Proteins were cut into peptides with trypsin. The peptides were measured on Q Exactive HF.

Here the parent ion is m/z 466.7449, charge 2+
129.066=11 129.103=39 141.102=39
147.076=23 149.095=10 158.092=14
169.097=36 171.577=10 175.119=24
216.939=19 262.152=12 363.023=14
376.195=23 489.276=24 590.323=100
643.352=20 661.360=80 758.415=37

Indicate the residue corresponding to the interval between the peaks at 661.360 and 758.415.
For a gap of 97.055, the match is proline (P), with residue mass 97.053.

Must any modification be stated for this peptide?
Negative.

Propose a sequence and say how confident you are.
{"SSPATLNSR": "99%"}

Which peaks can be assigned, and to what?
175.12 is y(1) | 262.15 is y(2) | 376.20 is y(3) | 489.28 is y(4) | 590.32 is y(5) | 661.36 is y(6) | 758.42 is y(7) | 158.09 is y(1)-NH3 | 643.35 is y(6)-H2O | 147.08 is a(2) | 141.10 is int PA-CO | 169.10 is int PA

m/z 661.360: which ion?
The identity of the m/z 661.360 peak is y(6): the last 6 residues (ATLNSR), charge 1+.

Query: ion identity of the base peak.
m/z 590.323 corresponds to y(5), i.e. the last 5 residues (TLNSR), charge 1+.

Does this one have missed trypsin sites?
None present.